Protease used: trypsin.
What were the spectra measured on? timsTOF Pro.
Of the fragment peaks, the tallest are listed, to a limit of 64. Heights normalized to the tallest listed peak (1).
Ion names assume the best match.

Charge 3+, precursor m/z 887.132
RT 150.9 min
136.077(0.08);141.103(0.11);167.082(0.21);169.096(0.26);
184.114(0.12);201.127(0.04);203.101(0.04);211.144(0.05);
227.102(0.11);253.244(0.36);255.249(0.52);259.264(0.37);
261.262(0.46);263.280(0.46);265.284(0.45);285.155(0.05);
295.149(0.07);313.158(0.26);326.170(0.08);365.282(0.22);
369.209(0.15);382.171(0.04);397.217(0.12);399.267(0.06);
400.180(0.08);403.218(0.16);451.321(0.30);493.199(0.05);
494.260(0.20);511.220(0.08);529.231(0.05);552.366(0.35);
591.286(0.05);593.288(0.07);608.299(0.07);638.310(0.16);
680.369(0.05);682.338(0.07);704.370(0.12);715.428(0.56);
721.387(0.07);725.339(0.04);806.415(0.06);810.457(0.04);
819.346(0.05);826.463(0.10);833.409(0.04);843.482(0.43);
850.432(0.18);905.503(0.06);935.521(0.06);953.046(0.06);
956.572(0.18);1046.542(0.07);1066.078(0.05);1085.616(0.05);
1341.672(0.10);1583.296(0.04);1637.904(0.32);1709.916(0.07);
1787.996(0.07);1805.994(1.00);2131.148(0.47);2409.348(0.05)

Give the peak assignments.
451.321 y1; 552.366 y2; 715.428 y3; 843.482 y4; 956.572 y5; 1085.616 y6; 1637.904 y11; 1805.994 y13; 953.046 y14++; 2131.148 y16; 1066.078 y16++; 529.231 b5; 826.463 y4-NH3; 810.457 y11-H2O++; 1787.996 y13-H2O; 511.220 b5-H2O; 326.170 int. PEV; 400.180 int. SPSQ; 494.260 int. PEVPA; 608.299 int. PAPLDN; 638.310 int. PSQPEV; 682.338 int. PLDNLE; 136.077 immonium Y

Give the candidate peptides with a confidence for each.
(ac)-SSPSQPEVPAPLDNLEIQYTK(tmtpro)
Est. probability: 0.99